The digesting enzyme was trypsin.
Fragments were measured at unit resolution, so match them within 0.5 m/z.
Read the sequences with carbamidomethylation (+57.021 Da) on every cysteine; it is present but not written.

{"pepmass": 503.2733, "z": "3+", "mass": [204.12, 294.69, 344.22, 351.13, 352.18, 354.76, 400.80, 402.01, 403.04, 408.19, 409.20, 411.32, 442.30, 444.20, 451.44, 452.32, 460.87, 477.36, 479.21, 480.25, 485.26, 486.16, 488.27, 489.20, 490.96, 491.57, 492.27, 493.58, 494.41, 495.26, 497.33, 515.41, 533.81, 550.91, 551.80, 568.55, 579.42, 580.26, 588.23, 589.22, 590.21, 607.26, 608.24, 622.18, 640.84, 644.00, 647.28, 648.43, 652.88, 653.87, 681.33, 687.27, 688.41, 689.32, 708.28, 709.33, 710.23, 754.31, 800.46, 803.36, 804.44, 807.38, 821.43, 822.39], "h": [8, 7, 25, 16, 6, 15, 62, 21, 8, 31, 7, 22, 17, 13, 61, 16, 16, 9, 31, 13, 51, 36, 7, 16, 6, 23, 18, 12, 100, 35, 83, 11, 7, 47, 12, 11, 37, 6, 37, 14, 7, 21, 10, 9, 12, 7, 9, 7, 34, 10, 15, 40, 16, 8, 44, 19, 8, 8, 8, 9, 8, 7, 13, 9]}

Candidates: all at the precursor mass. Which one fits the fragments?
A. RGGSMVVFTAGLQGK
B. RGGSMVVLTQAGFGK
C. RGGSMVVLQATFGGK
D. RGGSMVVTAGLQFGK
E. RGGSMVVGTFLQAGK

RGGSMVVLTQAGFGK, labeled B. Matches (b and y ions) = 12 for A, 23 for B, 18 for C, 15 for D and 12 for E.

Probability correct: 0.99
Interpreted peaks: prec-H2O+++ at 497.33, b8++ at 400.80, b9++ at 451.44, b11++ at 550.91, y7 at 708.28, b7 at 687.27, b6 at 588.23, b12++ at 579.42, b13++ at 652.88, y4 at 408.19, y5 at 479.21, b7++ at 344.22, y8++ at 411.32, y6 at 607.26, y7 isotope at 709.33, b9-H2O++ at 442.30, b5 at 489.20, b7 isotope at 688.41, y9++ at 460.87, y3 at 351.13, y7++ at 354.76, b14++ at 681.33, y5 isotope at 480.25, y8 at 821.43, b10++ at 515.41, y6 isotope at 608.24, y8 isotope at 822.39, b8 at 800.46, y2 at 204.12, b6++ at 294.69, y4 isotope at 409.20